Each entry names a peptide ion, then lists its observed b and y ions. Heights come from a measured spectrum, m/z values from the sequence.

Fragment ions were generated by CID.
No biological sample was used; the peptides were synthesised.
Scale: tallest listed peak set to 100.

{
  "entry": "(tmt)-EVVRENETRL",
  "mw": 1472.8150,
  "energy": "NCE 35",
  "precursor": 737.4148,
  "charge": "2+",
  "mzs": [359.213, 389.251, 458.281, 478.772, 518.293, 543.293, 557.350, 558.312, 593.817, 632.336, 671.867, 713.451, 761.379, 842.493, 917.480, 956.536, 1016.548, 1085.579, 1115.617, 1186.627],
  "intensities": [11, 67, 7, 3, 2, 5, 8, 34, 4, 19, 68, 9, 8, 16, 1, 12, 1, 100, 4, 4],
  "ion": ["b1", "y3", "b2", "b6^2+", "y4", "b7^2+", "b3", "y9^2+", "b8^2+", "y5", "b9^2+", "b4", "y6", "b5", "y7", "b6", "y8", "b7", "y9", "b8"]
}

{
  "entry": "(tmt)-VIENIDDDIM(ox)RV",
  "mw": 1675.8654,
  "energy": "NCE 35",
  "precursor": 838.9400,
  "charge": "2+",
  "mzs": [329.239, 534.307, 571.365, 649.334, 764.361, 780.400, 798.492, 913.519, 1028.546, 1143.573, 1348.641],
  "intensities": [17, 50, 33, 67, 50, 50, 67, 83, 83, 100, 17],
  "ion": ["b1", "y4", "b3", "y5", "y6", "b11^2+", "b5", "b6", "b7", "b8", "y11"]
}

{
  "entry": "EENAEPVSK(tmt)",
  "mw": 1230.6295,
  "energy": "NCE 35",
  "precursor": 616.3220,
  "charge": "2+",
  "mzs": [259.092, 330.218, 376.276, 394.739, 430.258, 444.173, 463.308, 487.279, 562.376, 573.215, 659.429, 670.268, 769.336, 788.472, 856.368, 859.509, 973.552],
  "intensities": [1, 3, 6, 1, 2, 6, 11, 4, 3, 44, 100, 1, 3, 8, 2, 2, 2],
  "ion": ["b2", "y4^2+", "y1", "y5^2+", "y6^2+", "b4", "y2", "y7^2+", "y3", "b5", "y4", "b6", "b7", "y5", "b8", "y6", "y7"]
}

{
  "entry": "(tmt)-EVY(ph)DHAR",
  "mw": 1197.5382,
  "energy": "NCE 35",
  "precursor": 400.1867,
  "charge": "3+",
  "mzs": [175.119, 192.111, 246.156, 249.625, 359.213, 371.139, 383.215, 420.674, 458.281, 477.202, 498.242, 512.721, 701.311, 741.272, 816.338, 840.340],
  "intensities": [18, 19, 22, 4, 19, 9, 100, 9, 17, 20, 10, 10, 5, 3, 8, 2],
  "ion": ["y1", "y3^2+", "y2", "y4^2+", "b1", "y5^2+", "y3", "y6^2+", "b2", "b5^2+", "y4", "b6^2+", "b3", "y5", "b4", "y6"]
}

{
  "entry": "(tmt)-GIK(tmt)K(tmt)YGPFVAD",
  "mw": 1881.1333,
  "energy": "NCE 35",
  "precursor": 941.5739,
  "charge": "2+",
  "mzs": [400.276, 548.271, 639.431, 667.942, 716.468, 741.940, 757.534, 768.356, 790.002, 798.482, 839.537, 875.055, 1114.792, 1125.614, 1277.855, 1334.876, 1482.872],
  "intensities": [2, 1, 19, 22, 3, 3, 6, 2, 79, 3, 100, 74, 6, 5, 7, 5, 3],
  "ion": ["b2", "y5", "b5^2+", "b6^2+", "b7^2+", "y9^2+", "b3", "y7", "b8^2+", "y10^2+", "b9^2+", "b10^2+", "b4", "y8", "b5", "b6", "y9"]
}

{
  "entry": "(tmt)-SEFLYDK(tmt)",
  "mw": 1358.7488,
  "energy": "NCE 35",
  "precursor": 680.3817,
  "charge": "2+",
  "mzs": [317.202, 376.276, 446.245, 491.303, 593.313, 654.366, 706.397, 767.450, 869.461, 914.518, 984.488, 1043.561],
  "intensities": [9, 92, 30, 14, 27, 29, 28, 19, 16, 31, 100, 11],
  "ion": ["b1", "y1", "b2", "y2", "b3", "y3", "b4", "y4", "b5", "y5", "b6", "y6"]
}

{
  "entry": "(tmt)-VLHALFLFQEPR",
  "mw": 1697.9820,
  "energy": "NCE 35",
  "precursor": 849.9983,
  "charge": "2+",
  "mzs": [272.172, 329.239, 401.214, 442.323, 455.789, 512.331, 529.273, 579.382, 585.865, 629.341, 649.895, 650.419, 676.341, 685.883, 714.416, 762.942, 763.503, 789.425, 910.571, 936.494, 1023.655, 1049.578, 1120.615, 1170.724, 1257.674, 1298.782, 1370.758, 1427.825, 1524.878],
  "intensities": [40, 56, 4, 63, 13, 10, 10, 53, 4, 6, 8, 54, 30, 6, 15, 5, 48, 30, 36, 51, 34, 63, 88, 21, 100, 16, 76, 79, 4],
  "ion": ["y2", "b1", "y3", "b2", "b6^2+", "b7^2+", "y4", "b3", "b8^2+", "y10^2+", "b9^2+", "b4", "y5", "y11^2+", "b10^2+", "b11^2+", "b5", "y6", "b6", "y7", "b7", "y8", "y9", "b8", "y10", "b9", "y11", "b10", "b11"]
}

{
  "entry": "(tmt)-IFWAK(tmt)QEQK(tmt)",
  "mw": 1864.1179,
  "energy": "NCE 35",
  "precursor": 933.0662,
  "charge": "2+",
  "mzs": [343.254, 376.276, 490.323, 504.334, 552.852, 559.850, 595.369, 616.881, 633.377, 676.402, 681.403, 688.409, 745.432, 747.439, 761.435, 1104.697, 1118.693, 1189.730, 1232.756, 1361.798, 1375.810, 1489.857, 1522.878],
  "intensities": [28, 30, 38, 36, 4, 6, 12, 6, 24, 35, 18, 24, 23, 25, 100, 35, 48, 64, 23, 45, 40, 22, 58],
  "ion": ["b1", "y1", "b2", "y2", "b5^2+", "y5^2+", "y6^2+", "b6^2+", "y3", "b3", "b7^2+", "y7^2+", "b8^2+", "b4", "y4", "b5", "y5", "y6", "b6", "b7", "y7", "b8", "y8"]
}

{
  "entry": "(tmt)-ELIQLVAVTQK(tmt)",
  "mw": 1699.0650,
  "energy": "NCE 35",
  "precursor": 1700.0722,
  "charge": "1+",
  "mzs": [472.297, 504.334, 585.381, 605.382, 704.450, 713.440, 775.488, 826.524, 874.556, 925.592, 987.640, 996.629, 1095.698, 1115.699, 1196.745, 1228.783, 1324.804, 1341.867],
  "intensities": [2, 3, 15, 25, 19, 47, 30, 59, 14, 93, 9, 100, 94, 18, 21, 7, 12, 21],
  "ion": ["b2", "y2", "b3", "y3", "y4", "b4", "y5", "b5", "y6", "b6", "y7", "b7", "b8", "y8", "b9", "y9", "b10", "y10"]
}